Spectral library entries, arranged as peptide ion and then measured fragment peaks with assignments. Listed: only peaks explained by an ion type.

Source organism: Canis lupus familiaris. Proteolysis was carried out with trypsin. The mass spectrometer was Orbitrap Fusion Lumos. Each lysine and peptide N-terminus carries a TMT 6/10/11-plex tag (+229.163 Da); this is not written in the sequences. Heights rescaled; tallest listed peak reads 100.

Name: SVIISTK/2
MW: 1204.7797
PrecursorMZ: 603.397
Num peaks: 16
230.170 100 tag ion
289.207 10 a1
317.202 30 b1
376.276 45 y1
388.276 16 a2
416.271 39 b2
477.323 15 y2
501.360 6 a3
529.355 61 b3
564.356 52 y3
594.392 10 prec-H2O 2+
642.439 23 b4
677.440 40 y4
729.468 11 b5
790.524 31 y5
889.593 13 y6
Match confidence: 0.99

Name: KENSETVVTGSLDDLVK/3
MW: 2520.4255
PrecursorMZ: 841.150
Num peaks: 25
173.129 5 internal-TV-CO
201.123 5 internal-TV
230.170 34 tag ion
376.276 56 y1
475.345 20 y2
509.801 21 y7 2+
588.430 20 y3
703.456 15 y4
714.912 5 b9-H2O 2+
752.424 4 b10 2+
818.484 13 y5
968.011 4 y16 2+
1018.598 8 y7
1046.589 41 b5
1075.622 11 y8
1119.648 19 a6
1129.628 25 b6-H2O
1147.638 100 b6
1176.668 17 y9
1218.709 21 a7
1228.696 16 b7-H2O
1246.707 57 b7
1275.738 9 y10
1345.776 23 b8
1446.822 5 b9
Match confidence: 0.99

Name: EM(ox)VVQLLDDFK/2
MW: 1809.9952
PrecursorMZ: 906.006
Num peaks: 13
230.170 100 tag ion
331.217 40 a1
359.213 69 b1
376.275 44 y1
442.250 29 b2-CH4SO
506.246 20 b2
523.344 95 y2
541.319 55 b3-CH4SO
638.372 54 y3
753.398 24 y4
768.447 40 b5-CH4SO
881.530 39 b6-CH4SO
979.567 20 y6
Match confidence: 0.99

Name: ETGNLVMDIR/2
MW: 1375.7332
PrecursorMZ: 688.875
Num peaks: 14
175.119 24 y1
230.170 32 tag ion
271.176 7 y2-NH3
273.120 4 internal-TGN
288.203 100 y2
331.218 9 a1
359.213 11 b1
460.261 4 b2
631.326 16 b4
680.363 5 prec-NH3 2+
716.414 6 a5
744.408 19 b5
843.479 12 b6
1089.546 38 b8
Match confidence: 0.99